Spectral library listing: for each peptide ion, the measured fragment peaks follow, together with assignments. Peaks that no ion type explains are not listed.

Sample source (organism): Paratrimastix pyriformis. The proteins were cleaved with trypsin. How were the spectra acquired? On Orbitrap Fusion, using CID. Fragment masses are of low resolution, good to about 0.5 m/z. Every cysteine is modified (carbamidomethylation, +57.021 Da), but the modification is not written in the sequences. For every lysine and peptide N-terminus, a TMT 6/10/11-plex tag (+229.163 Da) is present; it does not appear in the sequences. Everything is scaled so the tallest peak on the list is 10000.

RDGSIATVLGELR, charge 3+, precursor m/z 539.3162
(858.59 289) = y8+
(829.44 308) = b6+
(787.45 504) = y7+
(721.44 779) = b12++
(686.38 881) = y6+
(664.88 10000) = b11++
(628.27 267) = b4-NH3+
(600.32 973) = b10++
(587.32 2091) = y5+
(571.79 1765) = b9++
(533.28 2493) = precursor-H2O+++
(515.36 2125) = b8++
(506.26 1080) = b8-H2O++
(501.31 570) = b2+
(474.18 1688) = y4+
(465.71 1166) = b7++
(415.23 697) = b6++
(288.33 4250) = y2+
(175.21 411) = y1+
How sure: near certain

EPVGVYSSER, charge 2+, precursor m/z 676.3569
(1178.76 118) = b9+ 13C
(1177.70 1322) = b9+
(1048.55 303) = b8+
(993.61 10000) = y9+
(975.51 268) = y9-H2O+
(961.52 606) = b7+
(896.50 211) = y8+
(874.59 1078) = b6+
(797.43 792) = y7+
(711.40 1611) = b5+
(683.42 204) = a5+
(667.38 1948) = precursor-H2O++
(641.33 549) = y5+
(624.24 321) = y5-NH3+
(612.31 1104) = b4+
(555.28 528) = b3+
(527.40 273) = a3+
(359.28 4336) = b1+
(331.28 2009) = a1+
How sure: near certain

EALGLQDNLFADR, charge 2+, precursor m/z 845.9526
(1517.77 380) = b12+ 13C
(1516.84 4375) = b12+
(1401.96 557) = b11+
(1333.68 331) = y12+ 13C
(1332.81 2886) = y12+
(1330.90 898) = b10+
(1261.73 1748) = y11+
(1183.80 1359) = b9+
(1155.74 459) = a9+
(1148.78 4353) = y10+
(1091.65 670) = y9+
(1071.49 309) = b8+ 13C
(1070.59 1356) = b8+
(978.56 1412) = y8+
(961.40 654) = y8-NH3+
(956.55 8071) = b7+
(836.98 3606) = precursor-H2O++
(833.54 392) = y7-NH3+
(824.67 627) = b6-NH3+
(735.37 10000) = y6+
(718.32 578) = y6-NH3+
(713.43 2273) = b5+
(685.39 368) = a5+
(621.26 356) = y5+
(600.31 1927) = b4+
(543.27 2859) = b3+
(508.34 425) = y4+
(430.30 2769) = b2+
(402.46 552) = a2+
(361.31 491) = y3+
(359.24 1951) = b1+
(344.21 407) = y3-NH3+
(331.27 873) = a1+
How sure: near certain

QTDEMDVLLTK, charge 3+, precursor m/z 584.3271
(1048.68 2262) = y7+
(950.49 238) = b6+ 13C
(949.41 1250) = b6+
(704.39 216) = b4+ 13C
(703.34 646) = b4+
(688.42 10000) = b10++
(637.99 5728) = b9++
(591.41 164) = y3+ 13C
(590.43 1345) = y3+
(578.25 2412) = precursor-H2O+++
(574.28 321) = b3+
(572.33 4109) = b8-H2O++
(524.74 6372) = b7++ or y7++
(478.28 345) = y2+ 13C
(477.34 4836) = y2+
(475.21 946) = b6++
(377.28 469) = y1+ 13C
(376.32 5664) = y1+
How sure: near certain